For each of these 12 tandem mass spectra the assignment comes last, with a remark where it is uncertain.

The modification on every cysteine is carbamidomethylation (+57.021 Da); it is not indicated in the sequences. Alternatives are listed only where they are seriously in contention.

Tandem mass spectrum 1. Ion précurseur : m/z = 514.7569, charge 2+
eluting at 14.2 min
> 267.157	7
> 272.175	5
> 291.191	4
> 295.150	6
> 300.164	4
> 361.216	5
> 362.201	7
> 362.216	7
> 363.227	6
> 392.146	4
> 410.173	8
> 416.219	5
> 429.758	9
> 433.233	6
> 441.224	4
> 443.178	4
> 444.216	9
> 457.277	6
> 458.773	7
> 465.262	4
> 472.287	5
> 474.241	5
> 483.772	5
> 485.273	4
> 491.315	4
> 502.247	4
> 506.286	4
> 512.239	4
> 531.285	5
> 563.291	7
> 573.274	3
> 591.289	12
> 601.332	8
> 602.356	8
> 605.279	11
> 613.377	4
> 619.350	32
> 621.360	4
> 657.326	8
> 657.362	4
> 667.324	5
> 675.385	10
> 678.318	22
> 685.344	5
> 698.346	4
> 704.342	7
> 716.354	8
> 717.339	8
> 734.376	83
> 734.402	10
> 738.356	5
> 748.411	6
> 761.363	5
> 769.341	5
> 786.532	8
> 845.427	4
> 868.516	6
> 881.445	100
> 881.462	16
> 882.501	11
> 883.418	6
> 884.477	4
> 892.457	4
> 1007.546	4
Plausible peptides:
1. FFDEKASGK	95%
Mods: none; Calculated mass: 1027.4975 Da; Precursor mass error: +1.7 ppm; Neutral mass: 1027.499 Da
Assigned peaks: 881.445 y8, 734.376 y7, 619.350 y6, 444.216 DEKA internal, 717.339 y7-NH3, 716.354 y7-H2O, 410.173 b3, 601.332 y6-H2O, 362.201 y4, 295.150 b2, 416.219 EKAS internal, 667.324 b5, 738.356 b6, 472.287 y5-H2O, 441.224 y8 2+

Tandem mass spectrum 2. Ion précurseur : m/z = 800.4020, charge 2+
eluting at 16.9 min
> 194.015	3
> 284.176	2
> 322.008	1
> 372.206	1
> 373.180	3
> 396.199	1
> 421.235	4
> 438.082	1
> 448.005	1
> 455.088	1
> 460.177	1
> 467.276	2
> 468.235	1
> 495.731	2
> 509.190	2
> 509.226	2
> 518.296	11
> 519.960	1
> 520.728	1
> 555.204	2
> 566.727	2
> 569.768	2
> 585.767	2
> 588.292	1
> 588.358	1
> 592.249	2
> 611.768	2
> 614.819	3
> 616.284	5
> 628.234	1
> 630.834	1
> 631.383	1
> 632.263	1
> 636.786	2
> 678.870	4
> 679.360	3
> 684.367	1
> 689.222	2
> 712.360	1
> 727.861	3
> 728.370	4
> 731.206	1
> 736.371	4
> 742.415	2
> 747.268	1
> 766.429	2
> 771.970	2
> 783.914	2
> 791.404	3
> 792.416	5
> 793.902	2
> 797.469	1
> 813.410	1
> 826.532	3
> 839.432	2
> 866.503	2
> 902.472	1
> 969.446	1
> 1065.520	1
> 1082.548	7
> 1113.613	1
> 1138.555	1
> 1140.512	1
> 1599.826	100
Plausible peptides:
1. GWKDEPQQIPHHK	90%
Mods: none; Calculated mass: 1598.7954 Da; Precursor mass error: -3.7 ppm; Neutral mass: 1598.789 Da
Assigned peaks: 1599.826 prec, 518.296 y4, 1082.548 b9, 616.284 b5, 678.870 y11 2+, 421.235 y3, 791.404 prec-H2O 2+, 614.819 y10 2+, 284.176 y2, 742.415 y6-NH3, 1113.613 y9, 631.383 y5, 969.446 b8, 372.206 b3, 1065.520 b9-NH3

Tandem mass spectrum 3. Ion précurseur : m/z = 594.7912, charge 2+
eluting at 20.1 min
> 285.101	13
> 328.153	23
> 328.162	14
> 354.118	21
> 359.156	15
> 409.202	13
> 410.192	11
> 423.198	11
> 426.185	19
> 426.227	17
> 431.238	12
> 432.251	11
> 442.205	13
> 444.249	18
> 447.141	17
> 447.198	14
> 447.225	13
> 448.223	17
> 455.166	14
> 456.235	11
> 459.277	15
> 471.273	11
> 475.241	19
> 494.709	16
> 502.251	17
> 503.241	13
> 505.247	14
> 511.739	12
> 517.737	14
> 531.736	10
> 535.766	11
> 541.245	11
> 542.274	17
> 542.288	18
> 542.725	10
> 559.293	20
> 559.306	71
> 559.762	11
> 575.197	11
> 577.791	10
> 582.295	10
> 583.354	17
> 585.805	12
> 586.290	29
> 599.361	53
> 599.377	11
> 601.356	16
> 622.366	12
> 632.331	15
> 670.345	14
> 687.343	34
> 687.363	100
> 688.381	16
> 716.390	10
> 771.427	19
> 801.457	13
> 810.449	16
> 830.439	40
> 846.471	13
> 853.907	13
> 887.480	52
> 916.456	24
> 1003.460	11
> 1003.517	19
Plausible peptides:
1. WDSIQQANAR	90%
Mods: none; Calculated mass: 1187.5683 Da; Precursor mass error: -0.4 ppm; Neutral mass: 1187.568 Da
Assigned peaks: 687.363 y6, 887.480 y8, 559.293 y5, 542.274 y5-NH3, 431.238 y4

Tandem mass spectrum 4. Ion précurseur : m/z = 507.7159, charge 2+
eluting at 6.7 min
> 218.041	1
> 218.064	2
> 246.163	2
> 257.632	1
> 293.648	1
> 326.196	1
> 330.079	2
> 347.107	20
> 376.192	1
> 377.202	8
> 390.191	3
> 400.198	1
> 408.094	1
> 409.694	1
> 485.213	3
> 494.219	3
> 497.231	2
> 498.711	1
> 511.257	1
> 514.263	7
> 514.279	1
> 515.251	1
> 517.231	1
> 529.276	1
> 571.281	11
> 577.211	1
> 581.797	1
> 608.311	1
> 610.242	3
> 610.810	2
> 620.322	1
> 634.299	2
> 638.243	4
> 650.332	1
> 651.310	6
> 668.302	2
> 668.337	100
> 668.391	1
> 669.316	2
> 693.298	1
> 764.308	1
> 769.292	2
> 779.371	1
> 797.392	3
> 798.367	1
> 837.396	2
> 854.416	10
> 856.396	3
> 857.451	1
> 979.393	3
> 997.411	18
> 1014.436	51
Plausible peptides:
1. CGEPGHMAR	99%
Mods: only the fixed ones; Calculated mass: 1013.4171 Da; Precursor mass error: +0.1 ppm; Neutral mass: 1013.417 Da
Assigned peaks: 668.337 y6, 1014.436 prec, 347.107 b3, 571.281 y5, 854.416 y8, 377.202 y3, 514.263 y4, 651.310 y6-NH3, 638.243 b6, 390.191 y7-H2O 2+, 797.392 y7, 497.231 y4-NH3, 218.064 b2, 769.292 b7, 246.163 y2, 257.632 y4 2+, 779.371 y7-H2O, 498.711 prec-H2O 2+

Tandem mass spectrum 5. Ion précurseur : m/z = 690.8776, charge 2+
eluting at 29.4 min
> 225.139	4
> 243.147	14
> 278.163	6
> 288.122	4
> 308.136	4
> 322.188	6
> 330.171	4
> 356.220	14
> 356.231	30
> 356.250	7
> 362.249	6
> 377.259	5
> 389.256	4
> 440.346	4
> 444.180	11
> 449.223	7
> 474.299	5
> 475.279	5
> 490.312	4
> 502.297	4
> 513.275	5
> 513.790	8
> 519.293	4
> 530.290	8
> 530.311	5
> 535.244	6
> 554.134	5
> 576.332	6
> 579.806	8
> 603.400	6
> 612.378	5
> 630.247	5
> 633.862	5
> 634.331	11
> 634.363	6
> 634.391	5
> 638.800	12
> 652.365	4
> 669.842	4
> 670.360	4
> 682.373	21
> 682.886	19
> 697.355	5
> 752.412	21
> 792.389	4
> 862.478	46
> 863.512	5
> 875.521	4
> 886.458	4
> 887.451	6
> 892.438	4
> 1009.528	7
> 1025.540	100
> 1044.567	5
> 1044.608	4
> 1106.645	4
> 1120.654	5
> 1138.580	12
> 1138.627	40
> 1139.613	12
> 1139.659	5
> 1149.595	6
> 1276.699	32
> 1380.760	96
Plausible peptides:
1. NKIYGSDITTLR	90%
Mods: none; Calculated mass: 1379.7409 Da; Precursor mass error: -0.2 ppm; Neutral mass: 1379.741 Da
Assigned peaks: 1025.540 y9, 1380.760 prec, 862.478 y8, 1138.627 y10, 356.231 b3, 682.373 prec-NH3 2+, 243.147 b2, 603.400 y5, 576.332 b5, 634.363 y11 2+ isotope, 513.275 y9 2+, 633.862 y11 2+, 330.171 DIT internal, 225.139 b2-H2O, 519.293 b4, 490.312 y4, 389.256 y3

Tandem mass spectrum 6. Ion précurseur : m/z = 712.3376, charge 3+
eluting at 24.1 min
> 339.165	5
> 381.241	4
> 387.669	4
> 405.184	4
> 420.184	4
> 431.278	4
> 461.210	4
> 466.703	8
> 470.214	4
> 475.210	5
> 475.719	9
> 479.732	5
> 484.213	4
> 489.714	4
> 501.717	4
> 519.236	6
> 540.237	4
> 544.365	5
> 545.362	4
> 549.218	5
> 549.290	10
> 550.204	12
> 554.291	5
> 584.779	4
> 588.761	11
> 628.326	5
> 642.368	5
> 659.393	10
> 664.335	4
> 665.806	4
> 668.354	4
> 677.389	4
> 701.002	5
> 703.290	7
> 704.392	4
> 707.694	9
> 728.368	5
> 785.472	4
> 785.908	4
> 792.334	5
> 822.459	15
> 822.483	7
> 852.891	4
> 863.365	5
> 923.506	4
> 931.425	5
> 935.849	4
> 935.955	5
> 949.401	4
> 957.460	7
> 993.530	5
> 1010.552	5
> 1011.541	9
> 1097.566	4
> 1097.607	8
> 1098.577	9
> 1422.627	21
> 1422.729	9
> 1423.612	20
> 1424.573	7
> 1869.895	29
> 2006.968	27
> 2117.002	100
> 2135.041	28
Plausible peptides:
1. QHEGDLEASASSTYDLQRK	99%
Mods: none; Calculated mass: 2133.9927 Da; Precursor mass error: -0.8 ppm; Neutral mass: 2133.991 Da
Assigned peaks: 1869.895 y17, 2135.041 prec, 2006.968 y18, 822.459 y6, 549.290 y9 2+, 659.393 y5, 863.365 b8-NH3, 642.368 y5-NH3, 728.368 y13 2+, 792.334 b7-NH3, 628.326 y11 2+, 544.365 y4, 475.210 b9-H2O 2+, 549.218 b5-H2O, 1097.566 y9, 923.506 y7, 484.213 b9 2+, 431.278 y3, 405.184 b7 2+, 852.891 b16 2+

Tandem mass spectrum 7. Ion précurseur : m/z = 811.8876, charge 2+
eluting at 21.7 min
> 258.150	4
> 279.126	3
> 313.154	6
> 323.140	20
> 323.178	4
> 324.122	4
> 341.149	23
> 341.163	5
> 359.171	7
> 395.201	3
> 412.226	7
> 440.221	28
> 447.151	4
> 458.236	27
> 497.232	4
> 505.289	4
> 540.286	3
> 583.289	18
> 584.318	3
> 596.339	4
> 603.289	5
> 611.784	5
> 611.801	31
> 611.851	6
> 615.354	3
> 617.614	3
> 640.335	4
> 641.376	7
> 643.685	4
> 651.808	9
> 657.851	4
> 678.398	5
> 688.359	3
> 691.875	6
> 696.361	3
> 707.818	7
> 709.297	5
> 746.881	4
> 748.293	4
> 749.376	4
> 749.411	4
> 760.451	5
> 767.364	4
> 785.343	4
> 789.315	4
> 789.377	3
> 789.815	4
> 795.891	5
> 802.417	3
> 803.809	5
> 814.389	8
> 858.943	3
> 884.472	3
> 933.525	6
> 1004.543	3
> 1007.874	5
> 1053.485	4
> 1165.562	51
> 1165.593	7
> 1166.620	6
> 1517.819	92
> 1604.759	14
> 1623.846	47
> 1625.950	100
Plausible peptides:
1. EQTVPANNETSASFK	60%
Neutral mass: 1621.761 Da
Assigned peaks: 1165.562 y11, 440.221 b4-H2O, 341.149 b3-H2O, 583.289 y11 2+, 640.335 y6

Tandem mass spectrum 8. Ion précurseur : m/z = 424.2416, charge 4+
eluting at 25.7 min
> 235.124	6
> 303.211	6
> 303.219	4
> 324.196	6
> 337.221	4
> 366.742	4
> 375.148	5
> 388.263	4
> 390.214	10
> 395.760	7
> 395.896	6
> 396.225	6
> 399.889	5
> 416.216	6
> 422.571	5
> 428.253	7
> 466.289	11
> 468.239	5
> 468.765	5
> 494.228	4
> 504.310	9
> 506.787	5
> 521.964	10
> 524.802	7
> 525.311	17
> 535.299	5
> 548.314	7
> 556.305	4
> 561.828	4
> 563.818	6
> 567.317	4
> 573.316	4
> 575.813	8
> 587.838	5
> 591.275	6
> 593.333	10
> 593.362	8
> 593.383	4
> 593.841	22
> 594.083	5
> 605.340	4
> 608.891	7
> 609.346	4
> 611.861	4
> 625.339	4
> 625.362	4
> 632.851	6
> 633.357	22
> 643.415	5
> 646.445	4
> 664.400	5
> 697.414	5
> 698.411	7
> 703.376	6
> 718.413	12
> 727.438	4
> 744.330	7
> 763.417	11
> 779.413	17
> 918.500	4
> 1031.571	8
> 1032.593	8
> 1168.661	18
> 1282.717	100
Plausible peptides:
1. IQGIPHLRPSEYKR	90%
Mods: none; Calculated mass: 1692.9424 Da; Precursor mass error: -3.0 ppm; Neutral mass: 1692.937 Da
Assigned peaks: 1282.717 y10, 779.413 y6, 466.289 y3, 593.333 y9 2+, 390.214 y6 2+, 504.310 PHLR internal, 1031.571 y8-NH3, 524.802 y8 2+, 698.411 y11 2+, 395.896 y9 3+, 632.851 y10-H2O 2+, 396.225 QGIP internal, 918.500 y7-NH3, 303.219 y2

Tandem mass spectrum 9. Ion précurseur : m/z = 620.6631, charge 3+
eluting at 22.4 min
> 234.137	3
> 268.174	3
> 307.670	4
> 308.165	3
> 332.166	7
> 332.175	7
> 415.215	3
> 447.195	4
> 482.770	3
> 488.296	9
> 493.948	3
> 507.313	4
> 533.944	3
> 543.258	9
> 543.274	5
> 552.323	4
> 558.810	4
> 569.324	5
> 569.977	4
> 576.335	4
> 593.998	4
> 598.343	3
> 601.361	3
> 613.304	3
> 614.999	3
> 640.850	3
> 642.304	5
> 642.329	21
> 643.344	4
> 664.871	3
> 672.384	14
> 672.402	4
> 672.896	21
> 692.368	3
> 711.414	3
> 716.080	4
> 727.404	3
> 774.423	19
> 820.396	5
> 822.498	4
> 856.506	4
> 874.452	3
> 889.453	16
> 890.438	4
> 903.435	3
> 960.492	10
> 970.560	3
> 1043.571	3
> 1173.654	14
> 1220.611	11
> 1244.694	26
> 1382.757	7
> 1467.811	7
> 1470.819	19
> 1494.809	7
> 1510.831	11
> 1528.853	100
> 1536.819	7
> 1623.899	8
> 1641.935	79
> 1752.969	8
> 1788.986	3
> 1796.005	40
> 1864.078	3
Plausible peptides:
1. AM[Oxidation]IGQVAGGGRTEKPMLK	90%
Mods: oxidation on M2; Calculated mass: 1858.9757 Da; Precursor mass error: -4.4 ppm; Neutral mass: 1858.967 Da
Assigned peaks: 1528.853 y15, 1641.935 y16, 1244.694 y12, 1173.654 y11, 672.384 y13 2+, 1510.831 y15-H2O, 488.296 y4, 1623.899 y16-H2O, 1536.819 b16-CH4SO, 332.166 b3, 552.323 b6-CH4SO, 558.810 y10 2+, 1788.986 y17, 727.404 y14-H2O 2+, 614.999 prec-NH3 3+

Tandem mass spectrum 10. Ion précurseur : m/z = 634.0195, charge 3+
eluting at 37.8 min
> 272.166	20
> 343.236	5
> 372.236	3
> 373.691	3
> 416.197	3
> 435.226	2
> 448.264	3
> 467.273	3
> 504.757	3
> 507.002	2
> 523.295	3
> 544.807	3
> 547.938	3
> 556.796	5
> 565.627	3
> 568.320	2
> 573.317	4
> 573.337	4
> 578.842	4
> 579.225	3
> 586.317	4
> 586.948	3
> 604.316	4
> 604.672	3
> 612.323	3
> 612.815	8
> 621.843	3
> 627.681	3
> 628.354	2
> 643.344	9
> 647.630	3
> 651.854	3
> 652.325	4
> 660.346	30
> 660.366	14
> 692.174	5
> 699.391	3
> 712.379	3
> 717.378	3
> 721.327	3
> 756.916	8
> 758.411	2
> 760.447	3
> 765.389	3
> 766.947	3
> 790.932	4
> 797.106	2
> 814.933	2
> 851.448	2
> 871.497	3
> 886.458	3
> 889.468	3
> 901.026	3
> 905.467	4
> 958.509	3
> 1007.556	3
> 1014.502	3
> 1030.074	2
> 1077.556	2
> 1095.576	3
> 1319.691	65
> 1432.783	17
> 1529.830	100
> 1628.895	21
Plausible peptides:
1. TGLVPLPQHAAYKEFTK	90%
Mods: none; Calculated mass: 1899.0254 Da; Precursor mass error: +5.9 ppm; Neutral mass: 1899.037 Da
Assigned peaks: 1529.830 y13, 1319.691 y11, 660.346 y11 2+, 1628.895 y14, 272.166 b3, 1432.783 y12, 756.916 y13-NH3 2+, 573.317 PLPQH internal, 886.458 y7, 871.497 y15 2+, 814.933 y14 2+, 435.226 y7-NH3 2+, 628.354 prec-NH3 3+, 1077.556 y9-NH3

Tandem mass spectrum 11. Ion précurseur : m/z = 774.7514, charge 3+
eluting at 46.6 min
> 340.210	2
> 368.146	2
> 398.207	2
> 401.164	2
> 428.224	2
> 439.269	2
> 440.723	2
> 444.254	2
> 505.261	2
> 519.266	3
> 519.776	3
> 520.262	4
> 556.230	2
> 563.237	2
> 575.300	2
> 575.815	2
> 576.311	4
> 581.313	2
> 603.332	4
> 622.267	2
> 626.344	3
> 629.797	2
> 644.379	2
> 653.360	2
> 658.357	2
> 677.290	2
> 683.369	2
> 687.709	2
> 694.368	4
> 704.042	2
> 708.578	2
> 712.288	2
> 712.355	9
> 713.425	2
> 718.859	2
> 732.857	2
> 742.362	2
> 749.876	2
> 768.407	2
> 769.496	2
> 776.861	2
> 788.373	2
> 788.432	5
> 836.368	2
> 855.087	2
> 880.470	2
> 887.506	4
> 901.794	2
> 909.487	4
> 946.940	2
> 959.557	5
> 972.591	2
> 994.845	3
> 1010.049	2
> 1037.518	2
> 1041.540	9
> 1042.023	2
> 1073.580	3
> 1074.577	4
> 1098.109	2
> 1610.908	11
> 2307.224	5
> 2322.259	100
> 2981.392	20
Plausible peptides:
1. KISDMHPVEIVDAVDKLQER	90%
Mods: none; Calculated mass: 2321.2049 Da; Precursor mass error: +11.8 ppm; Neutral mass: 2321.232 Da
Assigned peaks: 2322.259 prec, 1610.908 y14, 712.355 b6, 788.432 y6, 1074.577 b19 2+, 887.506 y7, 519.266 b9 2+, 1073.580 y9, 575.815 b10 2+, 575.300 b5, 1010.049 b18 2+, 880.470 b16-H2O 2+, 444.254 b4, 1037.518 b9

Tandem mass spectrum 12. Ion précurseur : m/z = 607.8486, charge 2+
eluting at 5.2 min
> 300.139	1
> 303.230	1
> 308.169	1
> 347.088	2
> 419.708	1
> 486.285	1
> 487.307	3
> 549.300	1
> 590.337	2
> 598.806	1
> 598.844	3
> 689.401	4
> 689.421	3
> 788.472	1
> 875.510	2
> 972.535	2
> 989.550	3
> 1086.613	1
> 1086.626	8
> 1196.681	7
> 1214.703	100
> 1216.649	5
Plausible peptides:
1. KPNSVTTPSKR	90%
Mods: none; Calculated mass: 1213.6779 Da; Precursor mass error: +3.9 ppm; Neutral mass: 1213.683 Da
Assigned peaks: 1214.703 prec, 689.401 y6, 487.307 y4, 598.844 prec-H2O 2+, 989.550 y9, 972.535 y9-NH3, 875.510 y8, 788.472 y7, 1086.613 y10

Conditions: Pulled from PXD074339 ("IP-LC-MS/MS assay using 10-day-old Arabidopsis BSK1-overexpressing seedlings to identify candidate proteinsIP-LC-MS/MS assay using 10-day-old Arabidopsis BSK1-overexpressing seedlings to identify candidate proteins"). The sample under study is from Arabidopsis thaliana. Conditions of this sample: material: seedlings; time: 10 days; extract: anti-GFP immunoprecipitation. Cleavage enzyme: trypsin. MS2 spectra: CID, acquired on timsTOF Pro.